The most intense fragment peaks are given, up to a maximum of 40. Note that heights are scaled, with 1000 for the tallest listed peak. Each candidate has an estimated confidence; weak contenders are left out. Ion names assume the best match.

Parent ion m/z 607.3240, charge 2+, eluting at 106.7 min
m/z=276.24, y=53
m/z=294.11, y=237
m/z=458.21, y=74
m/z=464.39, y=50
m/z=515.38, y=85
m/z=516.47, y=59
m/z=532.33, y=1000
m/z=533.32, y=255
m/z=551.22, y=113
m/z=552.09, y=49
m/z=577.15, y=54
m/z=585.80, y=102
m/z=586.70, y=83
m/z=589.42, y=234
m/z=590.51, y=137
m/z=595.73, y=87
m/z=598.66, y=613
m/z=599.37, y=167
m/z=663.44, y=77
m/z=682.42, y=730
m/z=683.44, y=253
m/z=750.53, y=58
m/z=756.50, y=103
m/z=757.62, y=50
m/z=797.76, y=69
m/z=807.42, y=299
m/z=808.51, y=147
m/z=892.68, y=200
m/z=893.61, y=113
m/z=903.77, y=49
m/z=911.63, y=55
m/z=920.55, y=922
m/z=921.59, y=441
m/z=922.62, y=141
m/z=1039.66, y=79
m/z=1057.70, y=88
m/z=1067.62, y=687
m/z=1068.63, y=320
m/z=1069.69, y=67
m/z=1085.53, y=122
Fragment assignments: y2 +FK (294.11), y4 +GL (464.39), y6 +MS (682.42), y9 +LFD (1057.70), b4 (532.33), b5 +M (663.44), b6 +S (750.53), b7 +G (807.42), b8 +L (920.55), b9 +F (1067.62), b4-NH3 (515.38), parent-H2O(2+) (598.66), y6 M+1 (683.44), b7 M+1 (808.51), b8 M+1 (921.59), b9 M+1 (1068.63)
Best candidate: RLFDMSGLFK (high, 99%)
Precursor mass error: +0.8 ppm; Intensity explained: 70%; Bond coverage: 7 of 9; Taxon: Bacillus subtilis; Observed mass: 1212.633 Da

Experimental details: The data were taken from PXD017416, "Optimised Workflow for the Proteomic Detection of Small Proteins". The sample comes from Bacillus subtilis subsp. subtilis str. 168. The peptides come from proteins digested with trypsin. For these spectra the fragmentation method was CID. Fragment tolerance: 0.5 m/z.